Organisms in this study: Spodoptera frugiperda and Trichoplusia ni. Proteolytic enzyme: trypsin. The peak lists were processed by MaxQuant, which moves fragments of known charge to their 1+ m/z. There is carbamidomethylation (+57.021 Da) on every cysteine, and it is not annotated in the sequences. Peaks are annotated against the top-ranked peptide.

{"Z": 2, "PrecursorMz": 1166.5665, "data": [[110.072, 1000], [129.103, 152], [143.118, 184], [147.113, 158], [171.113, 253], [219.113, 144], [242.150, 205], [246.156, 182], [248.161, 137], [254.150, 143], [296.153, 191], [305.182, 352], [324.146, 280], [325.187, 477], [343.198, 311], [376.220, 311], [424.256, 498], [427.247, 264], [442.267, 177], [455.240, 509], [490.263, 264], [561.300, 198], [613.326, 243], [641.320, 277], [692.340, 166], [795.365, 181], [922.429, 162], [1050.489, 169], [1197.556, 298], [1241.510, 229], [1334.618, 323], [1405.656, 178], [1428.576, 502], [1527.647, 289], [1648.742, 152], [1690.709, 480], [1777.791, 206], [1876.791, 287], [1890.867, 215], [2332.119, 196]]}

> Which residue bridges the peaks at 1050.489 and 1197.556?
The residue mass of phenylalanine (F) is 147.068, which matches the gap of 147.067.

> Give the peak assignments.
147.113,y1
248.161,y2
305.182,y3
376.220,y4
490.263,y5
561.300,y6
692.340,y7
922.429,y9
1050.489,y10
1197.556,y11
1334.618,y12
1405.656,y13
1648.742,y15
1777.791,y16
1890.867,y17
171.113,b2
242.150,b3
343.198,b4
442.267,b5
129.103,y1-H2O
325.187,b4-H2O
424.256,b5-H2O
143.118,a2
2332.119,p
110.072,Imm-H

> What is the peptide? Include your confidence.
{"GLATVIENEAHFQTEMANAGTK": 0.99}

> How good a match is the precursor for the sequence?
The theoretical value, m/z 1166.5655, yields a relative error of +0.8 ppm.

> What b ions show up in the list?
b2, b3, b4 and b5.

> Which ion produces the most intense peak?
Ion Imm-H is the peak at m/z 110.072: the immonium ion of histidine.

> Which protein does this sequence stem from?
SFRICE_000812 (LOC118262944, A0A2H1VHQ7, Spodoptera frugiperda), residues 2 to 23.